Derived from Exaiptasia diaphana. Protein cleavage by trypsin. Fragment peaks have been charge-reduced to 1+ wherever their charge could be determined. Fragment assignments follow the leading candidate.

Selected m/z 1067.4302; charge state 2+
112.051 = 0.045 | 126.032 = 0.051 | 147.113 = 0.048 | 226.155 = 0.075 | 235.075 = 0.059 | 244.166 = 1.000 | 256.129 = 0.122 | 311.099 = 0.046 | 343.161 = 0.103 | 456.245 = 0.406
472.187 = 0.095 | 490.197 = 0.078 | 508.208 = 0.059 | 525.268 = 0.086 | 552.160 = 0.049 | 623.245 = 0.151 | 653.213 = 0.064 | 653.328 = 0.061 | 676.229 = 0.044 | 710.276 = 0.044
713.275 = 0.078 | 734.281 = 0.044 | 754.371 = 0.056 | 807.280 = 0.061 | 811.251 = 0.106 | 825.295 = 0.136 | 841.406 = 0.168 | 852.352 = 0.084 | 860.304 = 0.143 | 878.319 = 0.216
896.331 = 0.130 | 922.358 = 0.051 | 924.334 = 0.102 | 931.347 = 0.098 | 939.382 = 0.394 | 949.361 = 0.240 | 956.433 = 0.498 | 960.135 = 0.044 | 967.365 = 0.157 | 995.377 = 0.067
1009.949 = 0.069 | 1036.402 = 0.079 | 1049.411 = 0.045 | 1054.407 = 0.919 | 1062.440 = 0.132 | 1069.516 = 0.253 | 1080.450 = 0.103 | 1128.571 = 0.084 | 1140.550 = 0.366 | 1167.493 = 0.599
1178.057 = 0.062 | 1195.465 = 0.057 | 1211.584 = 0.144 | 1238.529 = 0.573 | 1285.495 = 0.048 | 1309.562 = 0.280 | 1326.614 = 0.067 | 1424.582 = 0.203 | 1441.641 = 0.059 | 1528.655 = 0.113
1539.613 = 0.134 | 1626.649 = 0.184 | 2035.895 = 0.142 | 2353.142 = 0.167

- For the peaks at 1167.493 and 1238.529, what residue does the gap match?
  The gap is 71.036, which matches alanine (A), residue mass 71.037.

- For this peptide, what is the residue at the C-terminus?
  Lysine, written K.

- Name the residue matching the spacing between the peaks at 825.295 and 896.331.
  The observed gap, 71.036, agrees with the residue mass of alanine (A), 71.037.

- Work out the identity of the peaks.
    147.113 y1
  226.155 y2-H2O
  235.075 internal SM[Oxidation]
  244.166 y2
  256.129 b3-H2O
  343.161 b4-H2O
  456.245 y4
  490.197 b5-H2O
  508.208 b5
  525.268 y5-H3PO4
  623.245 y5
  653.328 y6-H3PO4
  734.281 y6-NH3
  754.371 y7-H3PO4
  807.280 b8-H2O
  825.295 b8
  841.406 y8-H3PO4
  852.352 y7
  878.319 b9-H2O
  896.331 b9
  922.358 y8-NH3
  939.382 y8
  949.361 b10-H2O
  956.433 y9-H3PO4
  967.365 b10
  1036.402 y9-H2O
  1054.407 y9
  1062.440 b11-H2O
  1069.516 y10-H3PO4
  1080.450 b11
  1140.550 y11-H3PO4
  1167.493 y10
  1195.465 b12
  1211.584 y12-H3PO4
  1238.529 y11
  1309.562 y12
  1326.614 y13-H3PO4
  1424.582 y13
  1441.641 y14-H3PO4
  1539.613 y14
  1626.649 y15

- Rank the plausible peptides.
  ATTSM[Oxidation]SDDAAIDSTQS[Phospho]PDPK - 99%

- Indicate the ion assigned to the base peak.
  The ion at m/z 244.166 is y2, corresponding to the last 2 residues (PK), charge 1+.

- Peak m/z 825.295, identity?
  m/z 825.295, ion b8, the first 8 residues (ATTSMSDD), charge 1+.

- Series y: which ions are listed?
  y1, y2, y4, y5, y7, y8, y9, y10, y11, y12, y13, y14 and y15.